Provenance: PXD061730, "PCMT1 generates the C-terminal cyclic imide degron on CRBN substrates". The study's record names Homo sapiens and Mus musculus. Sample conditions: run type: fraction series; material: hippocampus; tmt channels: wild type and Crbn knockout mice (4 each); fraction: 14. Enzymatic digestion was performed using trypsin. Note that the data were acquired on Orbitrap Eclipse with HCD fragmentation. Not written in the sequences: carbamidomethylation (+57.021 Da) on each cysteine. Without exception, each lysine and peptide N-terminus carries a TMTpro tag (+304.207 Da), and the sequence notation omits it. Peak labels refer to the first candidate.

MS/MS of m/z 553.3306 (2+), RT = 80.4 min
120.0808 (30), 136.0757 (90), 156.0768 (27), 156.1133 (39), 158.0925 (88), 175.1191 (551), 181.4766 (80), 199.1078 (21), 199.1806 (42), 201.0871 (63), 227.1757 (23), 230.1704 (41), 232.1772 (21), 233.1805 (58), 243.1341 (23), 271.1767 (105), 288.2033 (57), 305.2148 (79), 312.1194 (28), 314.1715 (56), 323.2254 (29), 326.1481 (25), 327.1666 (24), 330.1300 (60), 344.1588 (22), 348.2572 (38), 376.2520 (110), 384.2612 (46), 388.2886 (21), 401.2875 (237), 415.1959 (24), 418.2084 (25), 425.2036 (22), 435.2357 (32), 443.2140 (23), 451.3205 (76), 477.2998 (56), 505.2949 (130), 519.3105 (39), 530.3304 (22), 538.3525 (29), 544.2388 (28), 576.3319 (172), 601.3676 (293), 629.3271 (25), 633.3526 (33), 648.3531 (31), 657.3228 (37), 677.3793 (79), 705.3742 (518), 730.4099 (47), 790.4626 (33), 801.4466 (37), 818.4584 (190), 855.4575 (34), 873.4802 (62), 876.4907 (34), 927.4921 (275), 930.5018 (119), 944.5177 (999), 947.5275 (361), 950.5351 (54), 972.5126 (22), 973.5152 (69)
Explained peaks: y(1) = 175.12 | y(2) = 288.20 | y(3) = 401.29 | y(4) = 530.33 | y(5) = 601.37 | y(6) = 730.41 | b(1) = 376.25 | b(2) = 505.29 | b(3) = 576.33 | b(4) = 705.37 | b(5) = 818.46 | y(1)-NH3 = 158.09 | y(2)-NH3 = 271.18 | y(3)-NH3 = 384.26 | a(1) = 348.26 | a(2) = 477.30 | a(4) = 677.38 | a(5) = 790.46 | internal LL-CO = 199.18 | internal EA = 201.09 | internal LL = 227.18 | internal EL = 243.13 | internal EAE-H2O = 312.12 | internal AEL = 314.17 | internal EAE = 330.13 | internal EAEL = 443.21 | cleaved tag = 305.21
Rank 1: AEAELLR
Est. probability: 99%
Close rivals: none
Mods: only the fixed ones; Calculated mass: 1104.6464 Da; Error: +0.3 ppm; Share of listed intensity explained: 51%; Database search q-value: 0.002; Protein: Homer protein homolog 3 (Homer3, Q99JP6); Residues whose order the peaks leave open: none